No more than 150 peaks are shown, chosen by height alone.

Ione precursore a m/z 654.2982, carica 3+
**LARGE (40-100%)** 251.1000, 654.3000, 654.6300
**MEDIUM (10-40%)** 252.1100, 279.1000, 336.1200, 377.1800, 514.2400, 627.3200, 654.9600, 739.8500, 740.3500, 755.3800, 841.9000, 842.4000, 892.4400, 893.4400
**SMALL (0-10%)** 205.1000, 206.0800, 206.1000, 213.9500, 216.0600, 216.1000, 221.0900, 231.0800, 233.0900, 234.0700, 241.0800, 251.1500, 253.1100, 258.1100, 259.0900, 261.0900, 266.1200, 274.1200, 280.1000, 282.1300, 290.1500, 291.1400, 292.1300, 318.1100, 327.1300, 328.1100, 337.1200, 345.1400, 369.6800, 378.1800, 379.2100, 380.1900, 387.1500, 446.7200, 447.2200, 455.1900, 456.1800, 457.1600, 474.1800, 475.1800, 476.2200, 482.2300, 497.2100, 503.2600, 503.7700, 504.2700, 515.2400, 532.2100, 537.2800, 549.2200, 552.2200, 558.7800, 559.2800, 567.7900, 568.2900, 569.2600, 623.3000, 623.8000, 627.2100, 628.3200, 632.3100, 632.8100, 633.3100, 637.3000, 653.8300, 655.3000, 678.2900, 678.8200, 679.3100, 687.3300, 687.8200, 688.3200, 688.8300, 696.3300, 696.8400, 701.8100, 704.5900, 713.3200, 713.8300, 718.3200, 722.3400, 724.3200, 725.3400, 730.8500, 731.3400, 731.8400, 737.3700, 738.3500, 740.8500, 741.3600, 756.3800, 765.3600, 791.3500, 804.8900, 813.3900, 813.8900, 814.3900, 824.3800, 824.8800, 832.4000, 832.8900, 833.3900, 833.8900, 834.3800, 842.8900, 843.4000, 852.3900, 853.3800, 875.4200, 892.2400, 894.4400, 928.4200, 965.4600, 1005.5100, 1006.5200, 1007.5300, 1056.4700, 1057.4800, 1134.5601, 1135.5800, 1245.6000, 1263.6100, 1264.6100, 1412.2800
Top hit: DYGFSQEEIHQLHSDR (confident, 99%)
PTMs: none
Formula: C84H121N25O30
Monoisotopic mass: 1959.8711 Da
Explained intensity: 84%
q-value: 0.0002
Protein match: Alpha-methylacyl-CoA racemase (Amacr, P70473)
Position in protein: 356-371
Protein's organism: Rattus norvegicus
Observed mass: 1959.873 Da
Order not fixed by the main ion series: D1-Y2, D15-R16
Marked peaks:
- 216.1000: SQ internal
- 251.1000: a2
- 251.1500: IH internal
- 258.1100: QE internal
- 261.0900: b2-H2O
- 274.1200: GFS-H2O internal
- 279.1000: b2
- 290.1500: y2
- 292.1300: GFS internal
- 318.1100: b3-H2O
- 327.1300: SQE-H2O internal
- 336.1200: b3
- 337.1200: b3 13C
- 345.1400: SQE internal
- 369.6800: y6-NH3^2
- 377.1800: y3
- 378.1800: y3 13C
- 379.2100: IHQ internal
- 387.1500: QEE internal
- 446.7200: y7^2
- 447.2200: y7^2 13C
- 455.1900: YGFS internal
- 497.2100: y4-NH3
- 503.2600: y8^2
- 514.2400: y4
- 515.2400: y4 13C
- 552.2200: b5-H2O
- 558.7800: y9-H2O^2
- 559.2800: y9-NH3^2
- 567.7900: y9^2
- 568.2900: y9^2 13C
- 623.3000: y10-H2O^2
- 623.8000: y10-H2O^2 13C
- 627.3200: y5
- 628.3200: y5 13C
- 632.3100: y10^2
- 632.8100: y10^2 13C
- 633.3100: y10^2 13C2
- 654.3000: parent^3
- 654.6300: parent^3 13C
- 654.9600: parent^3 13C2
- 655.3000: parent^3 13C3
- 687.3300: y11-H2O^2
- 687.8200: y11-NH3^2
- 688.3200: y11-NH3^2 13C
- 696.3300: y11^2
- 724.3200: b12^2
- 730.8500: y12-H2O^2
- 731.3400: y12-NH3^2
- 731.8400: y12-NH3^2 13C
- 737.3700: y6-H2O
- 738.3500: y6-NH3
- 739.8500: y12^2
- 740.3500: y12^2 13C
- 740.8500: y12^2 13C2
- 755.3800: y6
- 756.3800: y6 13C
- 804.8900: y13-NH3^2
- 813.3900: y13^2
- 813.8900: y13^2 13C
- 814.3900: y13^2 13C2
- 832.8900: y14-H2O^2
- 833.3900: y14-NH3^2
- 833.8900: y14-NH3^2 13C
- 841.9000: y14^2
- 842.4000: y14^2 13C
- 875.4200: y7-NH3
- 892.4400: y7
- 893.4400: y7 13C
- 894.4400: y7 13C2
- 1005.5100: y8
- 1006.5200: y8 13C
- 1007.5300: y8 13C2
- 1134.5601: y9
- 1245.6000: y10-H2O
- 1263.6100: y10
- 1264.6100: y10 13C

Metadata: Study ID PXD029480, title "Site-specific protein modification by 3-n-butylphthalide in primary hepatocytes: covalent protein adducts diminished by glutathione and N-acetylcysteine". Sampled organism(s): Rattus norvegicus. Digestion was done with trypsin. Tandem mass spectra were obtained on Q Exactive HF-X.